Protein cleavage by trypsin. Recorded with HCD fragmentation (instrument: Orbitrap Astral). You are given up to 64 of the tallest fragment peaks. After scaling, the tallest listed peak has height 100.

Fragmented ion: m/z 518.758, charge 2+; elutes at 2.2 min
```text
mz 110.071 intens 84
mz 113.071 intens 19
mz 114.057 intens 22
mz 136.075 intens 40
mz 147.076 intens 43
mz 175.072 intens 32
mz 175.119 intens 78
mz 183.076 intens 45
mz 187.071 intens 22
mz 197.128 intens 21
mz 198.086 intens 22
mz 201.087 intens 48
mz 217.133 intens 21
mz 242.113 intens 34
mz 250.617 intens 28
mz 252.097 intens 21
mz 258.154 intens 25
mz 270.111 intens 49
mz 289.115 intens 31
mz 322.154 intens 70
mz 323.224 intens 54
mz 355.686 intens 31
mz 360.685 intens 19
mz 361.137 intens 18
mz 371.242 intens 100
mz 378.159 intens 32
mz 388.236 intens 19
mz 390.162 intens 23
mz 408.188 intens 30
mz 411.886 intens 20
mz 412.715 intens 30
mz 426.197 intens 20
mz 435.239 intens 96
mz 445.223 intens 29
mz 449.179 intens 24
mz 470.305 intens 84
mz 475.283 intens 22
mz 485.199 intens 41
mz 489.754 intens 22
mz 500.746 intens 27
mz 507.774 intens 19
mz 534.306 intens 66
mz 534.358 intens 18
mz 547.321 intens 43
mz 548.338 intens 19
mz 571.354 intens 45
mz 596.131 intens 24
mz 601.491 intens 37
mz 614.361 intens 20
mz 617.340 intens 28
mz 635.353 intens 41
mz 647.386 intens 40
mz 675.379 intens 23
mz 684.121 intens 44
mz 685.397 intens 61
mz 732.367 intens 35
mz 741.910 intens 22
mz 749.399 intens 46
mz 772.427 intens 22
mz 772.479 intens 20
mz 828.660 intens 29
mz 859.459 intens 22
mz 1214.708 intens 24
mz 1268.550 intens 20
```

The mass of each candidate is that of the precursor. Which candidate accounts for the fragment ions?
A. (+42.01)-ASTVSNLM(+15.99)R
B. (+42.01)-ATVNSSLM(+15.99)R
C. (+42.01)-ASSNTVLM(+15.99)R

C. The matched b and y ions number 5 for A, 4 for B and 8 for C.

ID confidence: secure, 99%
Assignments: 175.119 [y1] | 322.154 [y2] | 435.239 [y3] | 534.306 [y4] | 635.353 [y5] | 749.399 [y6] | 114.057 [b1] | 201.087 [b2] | 258.154 [y2-64] | 371.242 [y3-64] | 470.305 [y4-64] | 571.354 [y5-64] | 617.340 [y5-18] | 685.397 [y6-64] | 732.367 [y6-17] | 772.427 [y7-64] | 859.459 [y8-64] | 183.076 [b2-18] | 270.111 [b3-18] | 485.199 [b5-18] | 289.115 [SSN internal] | 390.162 [SSNT internal]